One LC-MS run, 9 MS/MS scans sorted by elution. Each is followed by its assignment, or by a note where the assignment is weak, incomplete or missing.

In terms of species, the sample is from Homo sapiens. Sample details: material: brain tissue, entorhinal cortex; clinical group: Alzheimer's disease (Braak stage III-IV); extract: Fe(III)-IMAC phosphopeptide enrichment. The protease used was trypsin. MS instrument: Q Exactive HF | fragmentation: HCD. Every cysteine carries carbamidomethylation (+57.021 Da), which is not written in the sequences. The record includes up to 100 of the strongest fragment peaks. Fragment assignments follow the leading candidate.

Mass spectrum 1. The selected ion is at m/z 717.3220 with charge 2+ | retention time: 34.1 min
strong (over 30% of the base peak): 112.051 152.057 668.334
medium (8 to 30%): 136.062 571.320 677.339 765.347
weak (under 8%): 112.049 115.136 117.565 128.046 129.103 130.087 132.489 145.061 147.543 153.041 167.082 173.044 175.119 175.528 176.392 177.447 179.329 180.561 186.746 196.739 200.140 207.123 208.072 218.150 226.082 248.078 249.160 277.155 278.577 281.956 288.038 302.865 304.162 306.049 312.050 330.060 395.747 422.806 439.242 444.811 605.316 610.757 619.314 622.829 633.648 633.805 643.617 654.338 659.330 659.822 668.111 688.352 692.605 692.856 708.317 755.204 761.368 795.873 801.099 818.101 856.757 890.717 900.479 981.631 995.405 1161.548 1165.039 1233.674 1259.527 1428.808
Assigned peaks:
668.334 parent-98(2+)
571.320 y5
765.347 b8-98
175.119 y1
708.317 parent-18(2+)
439.242 b5
304.162 y2
995.405 y8
1161.548 b12-98
1259.527 b12
Assignment: PGGARPCS[+79.9663]PGLER (low)

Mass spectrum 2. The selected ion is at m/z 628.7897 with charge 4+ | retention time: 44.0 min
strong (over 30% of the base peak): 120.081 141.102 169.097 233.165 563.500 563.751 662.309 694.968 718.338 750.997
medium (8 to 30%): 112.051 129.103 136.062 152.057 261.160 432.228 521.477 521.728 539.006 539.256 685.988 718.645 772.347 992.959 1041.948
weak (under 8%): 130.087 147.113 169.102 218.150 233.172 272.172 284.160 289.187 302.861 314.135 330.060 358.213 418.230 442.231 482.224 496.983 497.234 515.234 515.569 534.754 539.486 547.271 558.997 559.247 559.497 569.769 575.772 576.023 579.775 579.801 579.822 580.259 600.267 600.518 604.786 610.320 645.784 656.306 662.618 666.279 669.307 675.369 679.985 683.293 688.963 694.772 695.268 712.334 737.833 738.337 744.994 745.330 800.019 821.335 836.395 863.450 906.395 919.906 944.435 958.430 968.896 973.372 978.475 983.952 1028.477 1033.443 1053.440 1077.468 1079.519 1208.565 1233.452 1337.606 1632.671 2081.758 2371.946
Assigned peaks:
694.968 y18(3+)
233.165 a2
750.997 y20(3+)
120.081 imm F
563.751 y20(4+) M+1
563.500 y20(4+)
169.097 internal-PA
141.102 internal-PA-28
261.160 b2
992.959 y18-98(2+)
1041.948 y18(2+)
129.103 y1-18
718.645 y19(3+)
432.228 y8(2+)
772.347 y14-98(2+)
147.113 y1
600.518 y21(4+) M+1
600.267 y21(4+)
442.231 internal-PSEK
863.450 y8
604.786 y11(2+)
130.087 y1-17
610.320 internal-PAPSEK
669.307 y12(2+)
944.435 y17-98(2+)
1028.477 y19-98(2+)
821.335 y14(2+)
836.395 y15-98(2+)
289.187 y3
1033.443 y18-17(2+)
547.271 y5
1208.565 y11
662.618 y17(3+)
800.019 y21(3+)
418.230 y4
218.150 y2
1079.519 y10
738.337 y13(2+) M+1
675.369 y6
978.475 y9
737.833 y13(2+)
314.135 internal-PSE
482.224 internal-PAPSE
358.213 b3
1077.468 y19(2+)
1337.606 y12
Assignment: LFPAPSEKS[+79.9663]HEETDSTKEEAAK picked at isotope +1 (high)
Matched intensity: 66%; Cleavages seen: 18 of 21; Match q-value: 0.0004; Organism: Homo sapiens

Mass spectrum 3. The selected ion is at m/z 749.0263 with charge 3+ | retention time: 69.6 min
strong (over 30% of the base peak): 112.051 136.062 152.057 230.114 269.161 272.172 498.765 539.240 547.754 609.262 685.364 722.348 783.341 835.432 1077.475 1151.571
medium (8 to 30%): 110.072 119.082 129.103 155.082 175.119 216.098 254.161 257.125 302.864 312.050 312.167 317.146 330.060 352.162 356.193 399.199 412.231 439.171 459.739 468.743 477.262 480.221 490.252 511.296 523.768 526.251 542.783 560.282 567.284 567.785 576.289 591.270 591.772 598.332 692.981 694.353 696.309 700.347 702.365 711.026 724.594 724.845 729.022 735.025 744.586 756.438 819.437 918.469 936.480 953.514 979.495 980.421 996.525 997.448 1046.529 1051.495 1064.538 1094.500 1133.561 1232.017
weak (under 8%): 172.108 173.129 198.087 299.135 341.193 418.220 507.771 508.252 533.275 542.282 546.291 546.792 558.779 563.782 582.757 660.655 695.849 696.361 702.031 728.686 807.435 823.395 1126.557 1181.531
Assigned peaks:
272.172 y2
722.348 b7
835.432 b8
783.341 y7
1151.571 b11
609.262 b6
685.364 y7-98
230.114 internal-TQ
110.072 imm H
1133.561 b11-18
412.231 y4-98
1064.538 b10
576.289 b11(2+)
696.309 y6
459.739 b9-18(2+)
598.332 y6-98
936.480 b9
317.146 internal-TQS
480.221 b5
1046.529 b10-18
352.162 b3
254.161 y2-18
591.270 y5-18
468.743 b9(2+)
694.353 a7
175.119 y1
523.768 b10-18(2+)
567.785 b11-18(2+) M+1
439.171 y3
567.284 b11-18(2+)
155.082 internal-PG
216.098 internal-QS
511.296 y5-98
198.087 internal-QS-18
418.220 b8(2+)
299.135 internal-TQS-18
341.193 y3-98
807.435 a8
Assignment: VDHGAEIITQSPGRSSVAS[+79.9663]PR picked at isotope +1 (fairly high)
Matched intensity: 49%; Cleavages seen: 13 of 20; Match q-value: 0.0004; Organism: Homo sapiens

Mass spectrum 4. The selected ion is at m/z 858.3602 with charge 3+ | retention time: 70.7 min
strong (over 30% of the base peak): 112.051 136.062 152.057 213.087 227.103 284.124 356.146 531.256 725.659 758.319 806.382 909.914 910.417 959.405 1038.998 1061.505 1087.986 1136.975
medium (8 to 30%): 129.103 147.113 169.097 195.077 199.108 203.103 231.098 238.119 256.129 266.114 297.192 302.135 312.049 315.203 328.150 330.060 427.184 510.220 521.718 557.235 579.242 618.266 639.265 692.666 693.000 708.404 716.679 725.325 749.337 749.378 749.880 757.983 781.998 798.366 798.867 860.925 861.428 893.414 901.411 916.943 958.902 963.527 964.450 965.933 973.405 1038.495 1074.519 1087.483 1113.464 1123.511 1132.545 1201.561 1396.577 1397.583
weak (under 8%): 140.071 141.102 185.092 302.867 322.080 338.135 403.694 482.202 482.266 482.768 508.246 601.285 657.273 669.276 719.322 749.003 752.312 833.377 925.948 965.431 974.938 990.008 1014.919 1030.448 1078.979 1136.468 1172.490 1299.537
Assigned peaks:
356.146 internal-PEE
910.417 y18-98(2+) M+1
213.087 b2-18
284.124 b3-18
1061.505 y10
959.405 y18(2+) M+1
806.382 y7
909.914 y18-98(2+)
531.256 y10(2+)
958.902 y18(2+)
238.119 internal-PAS-18
893.414 y8
1087.483 y21-98(2+)
129.103 y1-18
231.098 b2
315.203 y3
798.867 y15(2+) M+1
618.266 internal-PGS[+79.9663]PAK
757.983 y21(3+)
302.135 b3
510.220 b5-18
963.527 y10-98
798.366 y15(2+)
203.103 a2
1201.561 y12-98
427.184 internal-APEE
749.880 y15-98(2+) M+1
1132.545 y11
297.192 y3-18
256.129 internal-PAS
639.265 b6-18
964.450 y9
973.405 b19-18(2+)
147.113 y1
708.404 y7-98
749.378 y15-98(2+)
657.273 b6
1014.919 y19-17(2+)
403.694 y7(2+)
482.202 y4
1136.468 y21(2+)
1299.537 y12
601.285 y12-98(2+)
322.080 internal-PGS[+79.9663]
482.768 y10-98(2+) M+1
482.266 y10-98(2+)
338.135 internal-PEE-18
Assignment: ETAPEEPGS[+79.9663]PAKS[+79.9663]APASPVQS[+79.9663]PAK (fairly high)
Matched intensity: 50%; Cleavages seen: 13 of 23; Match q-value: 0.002; Organism: Homo sapiens

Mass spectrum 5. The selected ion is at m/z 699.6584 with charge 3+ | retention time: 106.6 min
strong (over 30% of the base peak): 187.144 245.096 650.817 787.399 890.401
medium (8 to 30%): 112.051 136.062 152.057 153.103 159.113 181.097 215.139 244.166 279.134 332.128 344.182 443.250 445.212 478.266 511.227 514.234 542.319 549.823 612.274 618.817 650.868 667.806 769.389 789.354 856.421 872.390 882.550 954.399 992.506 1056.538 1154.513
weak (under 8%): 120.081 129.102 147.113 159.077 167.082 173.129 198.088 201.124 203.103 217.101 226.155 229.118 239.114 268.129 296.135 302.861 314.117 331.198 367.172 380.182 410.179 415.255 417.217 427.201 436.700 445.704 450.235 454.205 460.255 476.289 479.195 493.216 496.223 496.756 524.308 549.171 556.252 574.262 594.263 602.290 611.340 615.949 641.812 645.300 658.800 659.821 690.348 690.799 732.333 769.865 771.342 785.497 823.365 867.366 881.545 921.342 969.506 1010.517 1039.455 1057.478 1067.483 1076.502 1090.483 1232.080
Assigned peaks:
187.144 a2
890.401 y9
215.139 b2
344.182 b3
279.134 y2
789.354 y8
443.250 b4
872.390 y9-18
542.319 b5
1090.483 b10-18
771.342 y8-18
296.135 internal-GHT
732.333 y7
1010.517 b10-98
1076.502 y11
380.182 y3
574.262 y5
556.252 y5-18
611.340 b6-98
415.255 a4
645.300 y6
445.704 y9(2+)
367.172 internal-AGHT
436.700 y9-18(2+)
524.308 b5-18
Assignment: TLEVVS[+79.9663]PSQSVTGSAGHTPY (fairly high); TLEVVSPS[+79.9663]QSVTGSAGHTPY (very low)
The doubt is over which residue is modified.
Matched intensity: 27%; Cleavages seen: 12 of 19; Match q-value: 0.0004; Organism: Homo sapiens; Cleavage: one end was not made by the enzyme

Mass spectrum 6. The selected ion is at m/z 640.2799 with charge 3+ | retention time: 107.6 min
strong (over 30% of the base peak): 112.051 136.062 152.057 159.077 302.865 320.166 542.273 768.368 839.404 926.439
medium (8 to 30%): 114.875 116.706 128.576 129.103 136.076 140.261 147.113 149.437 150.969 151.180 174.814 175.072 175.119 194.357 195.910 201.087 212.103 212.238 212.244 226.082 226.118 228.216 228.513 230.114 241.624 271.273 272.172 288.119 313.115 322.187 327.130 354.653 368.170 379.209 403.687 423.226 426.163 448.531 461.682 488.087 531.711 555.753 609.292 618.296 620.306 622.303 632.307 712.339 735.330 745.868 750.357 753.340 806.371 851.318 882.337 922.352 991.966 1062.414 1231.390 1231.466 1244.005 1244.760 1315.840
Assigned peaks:
320.166 y5(2+)
926.439 y8
768.368 y6
839.404 y7
542.273 y4
851.318 b8
175.072 b2
175.119 y1
379.209 y3
1062.414 b11-18
136.076 imm Y
423.226 internal-PPID
212.103 internal-AAS-18
622.303 y5-17
288.119 internal-SAE
322.187 y2
750.357 y6-18
922.352 b9
745.868 y14(2+)
230.114 internal-AAS
753.340 b8-98
Assignment: SSSS[+79.9663]PPIDAASAEPYGFR (medium); SSS[+79.9663]SPPIDAASAEPYGFR (very low)
The doubt is over which residue is modified.
Organism: Homo sapiens

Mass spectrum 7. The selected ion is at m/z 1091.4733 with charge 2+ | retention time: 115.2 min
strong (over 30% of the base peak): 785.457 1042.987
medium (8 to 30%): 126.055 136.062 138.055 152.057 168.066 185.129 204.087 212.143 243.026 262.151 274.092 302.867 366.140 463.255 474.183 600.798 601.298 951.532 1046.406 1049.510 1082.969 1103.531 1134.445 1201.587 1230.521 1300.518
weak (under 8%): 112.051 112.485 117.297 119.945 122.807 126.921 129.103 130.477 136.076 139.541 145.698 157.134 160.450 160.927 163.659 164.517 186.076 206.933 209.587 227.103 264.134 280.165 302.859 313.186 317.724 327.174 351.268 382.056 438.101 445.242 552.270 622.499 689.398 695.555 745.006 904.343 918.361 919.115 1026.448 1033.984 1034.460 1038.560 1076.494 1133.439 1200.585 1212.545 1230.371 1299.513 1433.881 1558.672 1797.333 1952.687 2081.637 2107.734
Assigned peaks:
785.457 y7
1082.969 parent-17(2+)
463.255 y4
1046.406 b8
951.532 y9-98
474.183 b4
1049.510 y9
227.103 b2-17
1299.513 b11-98
445.242 y4-18
1038.560 y10-98
1133.439 b9
Assignment: DKDDQEWESPS[+79.9663]PPKPTVF (fairly high)
Matched intensity: 15%; Cleavages seen: 5 of 17; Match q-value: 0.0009; Organism: Homo sapiens; Cleavage: one end was not made by the enzyme

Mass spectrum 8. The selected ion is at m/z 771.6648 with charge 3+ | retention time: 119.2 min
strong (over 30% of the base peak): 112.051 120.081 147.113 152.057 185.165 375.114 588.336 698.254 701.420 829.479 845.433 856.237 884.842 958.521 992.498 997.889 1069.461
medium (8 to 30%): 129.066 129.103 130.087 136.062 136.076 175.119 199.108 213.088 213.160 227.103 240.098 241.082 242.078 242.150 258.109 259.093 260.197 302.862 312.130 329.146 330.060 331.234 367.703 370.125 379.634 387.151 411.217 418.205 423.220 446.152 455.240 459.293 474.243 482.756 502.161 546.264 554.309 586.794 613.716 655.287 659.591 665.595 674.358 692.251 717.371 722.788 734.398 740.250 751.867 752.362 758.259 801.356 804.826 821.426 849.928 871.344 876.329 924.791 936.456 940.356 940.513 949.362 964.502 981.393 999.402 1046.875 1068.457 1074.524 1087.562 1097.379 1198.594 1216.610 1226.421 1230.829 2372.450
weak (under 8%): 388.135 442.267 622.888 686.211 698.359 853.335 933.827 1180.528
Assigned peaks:
147.113 y1
588.336 y5
856.237 b8
701.420 y6
958.521 y8
829.479 y7
1216.610 y10
130.087 y1-17
1087.562 y9
999.402 b10-98
871.344 b9-98
331.234 y3
129.103 y1-18
260.197 y2
459.293 y4
758.259 b8-98
940.513 y8-18
312.130 b4-98
329.146 internal-EQA
1198.594 y10-18
387.151 internal-QEE
370.125 internal-EEE-18
1226.421 b11
1097.379 b10
388.135 internal-EEE
442.267 y4-17
Assignment: GQGS[+79.9663]SEDDLQEEEQIEQAIK (medium); GQGSS[+79.9663]EDDLQEEEQIEQAIK (very low)
The doubt is over which residue is modified.
Organism: Homo sapiens

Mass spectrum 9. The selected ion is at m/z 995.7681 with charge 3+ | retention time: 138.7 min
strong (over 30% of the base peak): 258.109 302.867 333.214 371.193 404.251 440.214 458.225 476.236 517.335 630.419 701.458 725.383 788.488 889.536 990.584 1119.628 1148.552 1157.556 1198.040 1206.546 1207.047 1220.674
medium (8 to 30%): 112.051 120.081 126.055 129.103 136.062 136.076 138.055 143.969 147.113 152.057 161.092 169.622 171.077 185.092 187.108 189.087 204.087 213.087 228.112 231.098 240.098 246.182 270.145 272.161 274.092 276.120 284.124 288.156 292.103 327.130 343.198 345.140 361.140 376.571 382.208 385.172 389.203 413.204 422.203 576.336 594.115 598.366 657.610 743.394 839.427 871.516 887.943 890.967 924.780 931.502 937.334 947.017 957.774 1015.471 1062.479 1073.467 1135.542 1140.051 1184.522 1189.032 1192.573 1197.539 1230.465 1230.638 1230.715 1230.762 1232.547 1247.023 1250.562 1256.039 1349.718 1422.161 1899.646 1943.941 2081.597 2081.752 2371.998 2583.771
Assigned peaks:
990.584 y10
889.536 y9
1207.047 y24-98(2+) M+1
404.251 y4
333.214 y3
458.225 b5-18
476.236 b5
1119.628 y11
788.488 y8
517.335 y5
701.458 y7
1220.674 y12
258.109 b3-18
1206.546 y24-98(2+)
371.193 b4-18
725.383 b8-18
630.419 y6
147.113 y1
270.145 internal-SSL-18
246.182 y2
839.427 b9-18
213.087 internal-ET-18
189.087 b2
389.203 b4
231.098 internal-ET
276.120 b3
1349.718 y13
743.394 b8
288.156 internal-SSL
187.108 internal-SV
382.208 internal-PGLN
1247.023 y24-17(2+)
171.077 b2-18
129.103 y1-18
185.092 internal-SP
161.092 a2
272.161 internal-SAI
Assignment: TSSLSPGLNT[+79.9663]S[+79.9663]N[+0.9840]GDGSETETTSAILASVK (fairly high)
Matched intensity: 56%; Cleavages seen: 18 of 28; Organism: Homo sapiens